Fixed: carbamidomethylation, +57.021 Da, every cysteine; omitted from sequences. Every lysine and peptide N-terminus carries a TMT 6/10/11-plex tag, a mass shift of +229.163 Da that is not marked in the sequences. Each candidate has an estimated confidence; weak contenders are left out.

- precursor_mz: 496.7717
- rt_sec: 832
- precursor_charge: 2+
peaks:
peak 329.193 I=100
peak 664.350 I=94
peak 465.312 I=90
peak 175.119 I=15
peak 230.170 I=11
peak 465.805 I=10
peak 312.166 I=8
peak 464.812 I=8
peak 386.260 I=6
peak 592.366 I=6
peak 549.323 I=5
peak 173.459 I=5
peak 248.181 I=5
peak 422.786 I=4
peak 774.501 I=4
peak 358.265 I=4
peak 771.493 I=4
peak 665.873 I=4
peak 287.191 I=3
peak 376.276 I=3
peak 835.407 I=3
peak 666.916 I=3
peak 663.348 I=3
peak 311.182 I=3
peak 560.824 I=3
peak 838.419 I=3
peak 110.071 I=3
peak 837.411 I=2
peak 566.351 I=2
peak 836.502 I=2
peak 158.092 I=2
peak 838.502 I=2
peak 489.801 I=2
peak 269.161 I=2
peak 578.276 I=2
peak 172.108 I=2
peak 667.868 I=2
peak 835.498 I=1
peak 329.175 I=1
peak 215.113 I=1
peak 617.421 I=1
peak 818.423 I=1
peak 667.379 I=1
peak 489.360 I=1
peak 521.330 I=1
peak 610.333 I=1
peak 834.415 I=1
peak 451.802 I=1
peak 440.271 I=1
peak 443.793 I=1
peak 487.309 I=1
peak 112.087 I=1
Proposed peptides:
1. GVYDPGR, 0.95
Chemical formula: C41[13C]4H70N11[15N]O13; Monoisotopic mass: 991.5290 Da; Matched intensity: 58%; Bonds covered: 5 of 6; Protein: RING finger protein 11 (RNF11, Q9Y3C5); Protein positions: 83-89; Observed mass: 991.529 Da
Peak annotations: 175.119 y1, 329.193 y3, 287.191 b1, 386.260 b2, 549.323 b3, 664.350 b4, 818.423 b6, 158.092 y1-NH3, 215.113 y2-NH3, 311.182 y3-H2O, 312.166 y3-NH3, 358.265 a2, 521.330 a3, 112.087 Imm-R-NH3, 230.170 whole tag

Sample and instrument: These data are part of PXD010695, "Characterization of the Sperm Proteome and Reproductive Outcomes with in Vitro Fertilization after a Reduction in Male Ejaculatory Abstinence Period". Material from Homo sapiens was analysed. Sample details: material: sperm from semen; clinical group: normal. Digestion: trypsin. The spectra come from Orbitrap Fusion, and fragmentation was by HCD.